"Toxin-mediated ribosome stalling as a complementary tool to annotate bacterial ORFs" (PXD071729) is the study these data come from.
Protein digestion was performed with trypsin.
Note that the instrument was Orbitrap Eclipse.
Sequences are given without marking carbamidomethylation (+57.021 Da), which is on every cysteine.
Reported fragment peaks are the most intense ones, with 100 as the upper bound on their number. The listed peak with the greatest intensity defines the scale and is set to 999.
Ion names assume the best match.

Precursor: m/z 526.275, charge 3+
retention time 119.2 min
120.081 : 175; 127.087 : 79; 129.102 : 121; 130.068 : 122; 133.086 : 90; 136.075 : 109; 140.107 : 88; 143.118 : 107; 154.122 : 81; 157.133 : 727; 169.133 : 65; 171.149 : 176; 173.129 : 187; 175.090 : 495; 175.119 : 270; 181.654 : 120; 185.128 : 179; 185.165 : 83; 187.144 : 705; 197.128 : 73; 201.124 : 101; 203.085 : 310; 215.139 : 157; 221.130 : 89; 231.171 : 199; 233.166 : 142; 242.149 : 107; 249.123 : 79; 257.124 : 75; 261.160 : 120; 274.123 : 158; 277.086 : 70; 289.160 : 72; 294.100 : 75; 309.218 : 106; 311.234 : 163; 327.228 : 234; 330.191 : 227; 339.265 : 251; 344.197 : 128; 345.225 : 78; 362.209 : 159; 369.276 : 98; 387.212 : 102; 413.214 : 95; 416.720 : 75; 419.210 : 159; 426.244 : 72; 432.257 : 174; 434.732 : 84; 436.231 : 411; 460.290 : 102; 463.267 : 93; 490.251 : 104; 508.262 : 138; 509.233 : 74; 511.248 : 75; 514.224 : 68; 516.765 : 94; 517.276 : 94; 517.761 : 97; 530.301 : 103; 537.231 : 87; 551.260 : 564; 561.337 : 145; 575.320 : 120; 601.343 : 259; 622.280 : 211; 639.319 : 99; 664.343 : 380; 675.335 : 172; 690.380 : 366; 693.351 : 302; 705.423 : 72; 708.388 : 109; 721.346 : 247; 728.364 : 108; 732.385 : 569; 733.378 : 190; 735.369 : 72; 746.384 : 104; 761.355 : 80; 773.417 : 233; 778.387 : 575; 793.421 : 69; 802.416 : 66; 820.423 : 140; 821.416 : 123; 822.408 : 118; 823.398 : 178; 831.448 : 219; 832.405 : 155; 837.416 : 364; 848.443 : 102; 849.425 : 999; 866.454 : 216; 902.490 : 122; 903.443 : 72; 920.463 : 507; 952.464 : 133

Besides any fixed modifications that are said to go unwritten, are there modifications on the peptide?
None to report.

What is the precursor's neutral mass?
The expression (m/z − 1.00728) × 3 evaluates to 1575.803 Da.

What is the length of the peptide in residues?
It has 15 residues.

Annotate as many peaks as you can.
- y1 +R, 175.119
- y4 +NLQ, 530.301
- y5 +A, 601.343
- y6 +M, 732.385
- y7 +V, 831.448
- y8 +A, 902.490
- b2 +TL, 215.139
- b7, 675.335
- b2-H2O, 197.128
- b8-H2O, 728.364
- a2, 187.144

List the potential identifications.
TLSASSQAVMANLQR (99%)

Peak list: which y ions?
y1, y4, y5, y6, y7 and y8.